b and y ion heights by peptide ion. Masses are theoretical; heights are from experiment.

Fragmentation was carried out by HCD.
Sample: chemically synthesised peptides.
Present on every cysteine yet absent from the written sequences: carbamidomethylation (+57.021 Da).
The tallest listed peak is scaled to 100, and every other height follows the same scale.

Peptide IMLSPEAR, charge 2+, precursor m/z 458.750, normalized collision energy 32
```
175.119:13 y1+;
236.629:7 y4++;
245.132:27 b2+;
246.156:7 y2+;
358.216:2 b3+;
472.251:29 y4+;
559.283:45 y5+;
672.367:100 y6+;
803.408:27 y7+
```

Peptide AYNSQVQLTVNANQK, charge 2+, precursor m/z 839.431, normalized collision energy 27
```
147.113:4 y1+;
235.108:22 b2+;
275.171:7 y2+;
349.151:21 b3+;
389.214:19 y3+;
436.183:16 b4+;
460.251:18 y4+;
557.814:1 y10++;
564.241:20 b5+;
574.294:52 y5+;
621.844:2 y11++;
663.310:26 b6+;
665.360:2 y12++;
673.363:30 y6+;
722.381:3 y13++;
774.410:73 y7+;
791.368:8 b7+;
803.913:2 y14++;
887.495:56 y8+;
904.452:10 b8+;
1005.500:4 b9+;
1015.553:100 y9+;
1104.568:1 b10+;
1114.621:83 y10+;
1218.611:1 b11+;
1242.680:17 y11+;
1289.648:2 b12+;
1329.712:23 y12+;
1443.755:7 y13+
```

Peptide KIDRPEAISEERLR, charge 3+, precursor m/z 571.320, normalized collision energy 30
```
175.119:43 y1+;
222.656:41 y3++;
287.177:100 y4++;
288.203:6 y2+;
357.213:14 b3+;
370.208:6 b6++;
395.214:10 y6++;
462.269:10 b8++;
487.275:37 y8++;
513.314:9 b4+;
600.323:36 y10++;
678.373:27 y11++;
712.878:19 b12++;
735.887:11 y12++;
739.410:15 b6+;
769.420:18 b13++;
789.421:11 y6+;
792.429:13 y13++;
1139.605:20 b10+
```

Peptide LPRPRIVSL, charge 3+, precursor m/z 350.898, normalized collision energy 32
```
132.102:30 y1+;
211.144:2 b2+;
219.134:12 y2+;
310.703:100 b5++;
367.245:33 b3+;
416.779:24 b7++;
420.774:4 y7++;
431.286:5 y4+;
460.295:33 b8++;
469.301:77 y8++;
620.399:2 b5+;
684.440:21 y6+;
733.483:2 b6+;
832.552:3 b7+
```

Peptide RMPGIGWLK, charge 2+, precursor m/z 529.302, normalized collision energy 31
```
147.113:73 y1+;
260.197:46 y2+;
288.149:12 b2+;
306.668:4 b6++;
399.708:12 b7++;
442.223:6 b4+;
446.276:6 y3+;
456.250:4 b8++;
503.298:10 y4+;
555.307:23 b5+;
612.329:76 b6+;
616.382:2 y5+;
673.403:1 y6+;
798.408:100 b7+;
901.496:4 y8+;
911.492:56 b8+
```

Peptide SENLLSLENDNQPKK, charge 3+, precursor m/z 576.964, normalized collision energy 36
```
147.113:21 y1+;
217.082:100 b2+;
275.208:13 y2+;
331.125:65 b3+;
372.261:92 y3+;
444.209:15 b4+;
486.741:13 y8++;
543.283:18 y9++;
586.799:23 y10++;
614.362:36 y5+;
643.341:10 y11++;
729.389:25 y6+;
843.432:68 y7+;
972.474:79 y8+;
1085.559:30 y9+;
1172.591:64 y10+;
1285.675:12 y11+
```

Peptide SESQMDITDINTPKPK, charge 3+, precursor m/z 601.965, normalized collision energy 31
```
147.113:5 y1+;
217.082:100 b2+;
235.160:2 y4++;
244.166:51 y2+;
285.684:2 y5++;
304.114:10 b3+;
342.706:1 y6++;
372.261:6 y3+;
399.248:4 y7++;
432.173:8 b4+;
456.761:3 y8++;
469.313:58 y4+;
507.285:16 y9++;
563.213:5 b5+;
563.827:11 y10++;
570.361:25 y5+;
621.340:18 y11++;
678.240:10 b6+;
684.404:60 y6+;
686.861:31 y12++;
750.890:4 y13++;
791.324:8 b7+;
794.406:27 y14++;
797.488:33 y7+;
858.927:1 y15++;
912.515:42 y8+;
1007.399:3 b9+;
1013.563:82 y9+;
1126.647:19 y10+;
1241.674:24 y11+;
1372.714:23 y12+
```

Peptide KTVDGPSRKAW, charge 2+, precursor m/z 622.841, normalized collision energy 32
```
205.097:3 y1+;
230.150:10 b2+;
276.134:2 y2+;
329.218:5 b3+;
401.222:5 y7++;
404.229:5 y3+;
444.245:34 b4+;
458.735:3 y8++;
485.277:10 b9++;
508.270:13 y9++;
520.796:21 b10++;
558.793:14 y10++;
744.415:15 y6+;
801.437:100 y7+;
841.453:3 b8+;
916.464:44 y8+;
969.548:2 b9+;
1015.532:47 y9+;
1116.580:49 y10+
```

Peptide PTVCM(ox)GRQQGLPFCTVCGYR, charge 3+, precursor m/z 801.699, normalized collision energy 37
```
175.119:26 y1+;
199.108:38 b2+;
298.176:5 b3+;
338.182:4 y2+;
378.179:9 y6++;
395.204:12 y3+;
537.745:5 b9++;
555.234:21 y4+;
566.255:16 b10++;
580.255:5 y9++;
654.303:17 y5+;
755.350:35 y6+;
899.927:10 y15++;
915.381:57 y7+;
1062.450:40 y8+;
1131.503:3 b10+;
1159.502:100 y9+;
1244.587:6 b11+;
1272.586:4 y10+;
1329.608:7 y11+;
1457.666:4 y12+
```

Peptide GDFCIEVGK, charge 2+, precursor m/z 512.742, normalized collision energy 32
```
147.113:20 y1+;
173.056:25 b2+;
204.134:82 y2+;
303.203:66 y3+;
320.124:13 b3+;
353.184:11 y6++;
426.718:41 y7++;
432.245:52 y4+;
480.155:5 b4+;
545.329:100 y5+;
593.239:2 b5+;
705.360:97 y6+;
722.281:1 b6+;
852.428:30 y7+
```

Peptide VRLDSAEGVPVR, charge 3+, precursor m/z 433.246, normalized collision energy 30
```
175.119:21 y1+;
186.124:26 y3++;
274.187:7 y2+;
369.261:1 b3+;
371.240:100 y3+;
386.203:1 b7++;
414.714:2 b8++;
470.309:4 y4+;
484.288:2 b4+;
527.330:28 y5+;
571.320:7 b5+;
642.357:18 b6+;
656.373:8 y6+;
771.400:7 b7+;
828.421:47 b8+;
927.489:2 b9+
```

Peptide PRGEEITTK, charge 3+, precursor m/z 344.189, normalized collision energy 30
```
127.584:3 b2++;
147.113:47 y1+;
156.095:2 b3++;
175.108:12 y3++;
220.616:20 b4++;
231.650:2 y4++;
248.160:39 y2+;
254.161:15 b2+;
285.138:22 b5++;
311.183:5 b3+;
349.208:62 y3+;
440.225:47 b4+;
462.292:11 y4+;
467.254:4 y8++;
569.268:100 b5+;
591.335:2 y5+;
682.352:8 b6+
```